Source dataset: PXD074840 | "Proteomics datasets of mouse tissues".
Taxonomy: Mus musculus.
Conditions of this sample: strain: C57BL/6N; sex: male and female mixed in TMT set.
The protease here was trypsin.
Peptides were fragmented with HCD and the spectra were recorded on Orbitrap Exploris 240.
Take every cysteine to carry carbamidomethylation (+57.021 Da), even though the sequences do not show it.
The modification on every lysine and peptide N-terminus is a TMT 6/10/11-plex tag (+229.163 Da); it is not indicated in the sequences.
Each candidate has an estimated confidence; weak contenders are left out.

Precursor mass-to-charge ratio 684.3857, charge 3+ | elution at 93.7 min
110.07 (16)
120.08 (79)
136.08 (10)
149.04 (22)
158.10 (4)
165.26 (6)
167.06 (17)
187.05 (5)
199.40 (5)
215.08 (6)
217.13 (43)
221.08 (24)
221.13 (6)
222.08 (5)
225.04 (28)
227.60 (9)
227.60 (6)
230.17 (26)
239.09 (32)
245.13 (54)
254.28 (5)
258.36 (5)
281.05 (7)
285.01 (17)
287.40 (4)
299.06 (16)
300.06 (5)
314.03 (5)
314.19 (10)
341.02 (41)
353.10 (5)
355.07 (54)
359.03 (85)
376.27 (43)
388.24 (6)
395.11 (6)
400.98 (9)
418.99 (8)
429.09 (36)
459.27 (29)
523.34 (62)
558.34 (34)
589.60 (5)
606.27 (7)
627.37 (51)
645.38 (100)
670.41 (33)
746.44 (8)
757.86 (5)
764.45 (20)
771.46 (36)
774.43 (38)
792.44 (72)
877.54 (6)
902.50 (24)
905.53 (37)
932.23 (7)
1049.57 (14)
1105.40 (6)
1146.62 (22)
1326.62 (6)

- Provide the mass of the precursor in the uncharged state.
  Result 2050.135 Da; calc: (m/z − 1.00728) × 3.

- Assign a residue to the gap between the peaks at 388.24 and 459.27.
  The step is 71.03; alanine (A) has residue mass 71.04 and matches it.

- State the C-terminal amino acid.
  The residue is lysine (K).

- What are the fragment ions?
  [(645.38, "b5"), (120.08, "imm(F)"), (792.44, "b6"), (523.34, "y2"), (245.13, "PF internal"), (627.37, "b5-H2O"), (376.27, "y1"), (217.13, "PF-CO internal"), (774.43, "b6-H2O"), (905.53, "b7"), (771.46, "y4"), (558.34, "b4"), (670.41, "y3"), (459.27, "b3"), (230.17, "cleaved tag"), (902.50, "y5"), (1146.62, "y7"), (764.45, "a6"), (1049.57, "y6"), (877.54, "a7"), (388.24, "b2")]

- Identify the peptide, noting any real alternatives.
  SAAVSFIPFMTFFK, probability 99%

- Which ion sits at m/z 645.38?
  m/z 645.38 is due to b5, that is, the first 5 residues (SAAVS), charge 1+.

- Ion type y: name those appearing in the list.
  y1, y2, y3, y4, y5, y6 and y7.